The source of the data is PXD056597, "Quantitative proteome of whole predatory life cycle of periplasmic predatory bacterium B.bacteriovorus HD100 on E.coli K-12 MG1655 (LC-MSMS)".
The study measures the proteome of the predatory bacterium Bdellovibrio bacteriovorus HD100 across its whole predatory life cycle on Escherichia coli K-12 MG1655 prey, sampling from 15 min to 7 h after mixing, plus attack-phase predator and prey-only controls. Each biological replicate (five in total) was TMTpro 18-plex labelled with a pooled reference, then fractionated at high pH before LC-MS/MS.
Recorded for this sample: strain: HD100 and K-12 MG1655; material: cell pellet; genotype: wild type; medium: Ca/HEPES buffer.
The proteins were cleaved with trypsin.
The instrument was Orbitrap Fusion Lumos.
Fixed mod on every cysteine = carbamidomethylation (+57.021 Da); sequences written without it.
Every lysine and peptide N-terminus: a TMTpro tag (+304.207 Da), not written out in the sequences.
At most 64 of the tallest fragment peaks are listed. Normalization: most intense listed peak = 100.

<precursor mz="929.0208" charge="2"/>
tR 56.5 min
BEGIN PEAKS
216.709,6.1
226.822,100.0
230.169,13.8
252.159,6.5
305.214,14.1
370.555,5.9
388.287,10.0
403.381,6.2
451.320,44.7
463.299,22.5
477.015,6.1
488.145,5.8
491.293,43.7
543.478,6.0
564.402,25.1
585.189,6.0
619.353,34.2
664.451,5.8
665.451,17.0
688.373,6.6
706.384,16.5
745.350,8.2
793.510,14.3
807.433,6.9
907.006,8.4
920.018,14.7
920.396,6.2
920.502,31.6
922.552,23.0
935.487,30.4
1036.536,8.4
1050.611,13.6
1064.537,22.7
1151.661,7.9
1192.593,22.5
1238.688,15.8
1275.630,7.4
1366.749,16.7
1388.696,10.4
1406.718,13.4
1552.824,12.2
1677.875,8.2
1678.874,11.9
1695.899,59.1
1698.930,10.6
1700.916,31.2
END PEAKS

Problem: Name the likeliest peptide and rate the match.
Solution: WQSTQEQTLK (confidence 0.99)

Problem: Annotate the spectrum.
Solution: {"451.320": "y1", "564.402": "y2", "665.451": "y3", "793.510": "y4", "922.552": "y5", "1050.611": "y6", "1151.661": "y7", "1238.688": "y8", "1366.749": "y9", "491.293": "b1", "619.353": "b2", "706.384": "b3", "807.433": "b4", "935.487": "b5", "1064.537": "b6", "1192.593": "b7", "1406.718": "b9", "688.373": "b3-H2O", "1275.630": "b8-H2O", "463.299": "a1", "1036.536": "a6", "920.018": "prec-H2O^2", "920.502": "prec-NH3^2", "305.214": "intact tag"}

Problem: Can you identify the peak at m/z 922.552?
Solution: You are looking at y5 at m/z 922.552, which corresponds to the last 5 residues (EQTLK), charge 1+.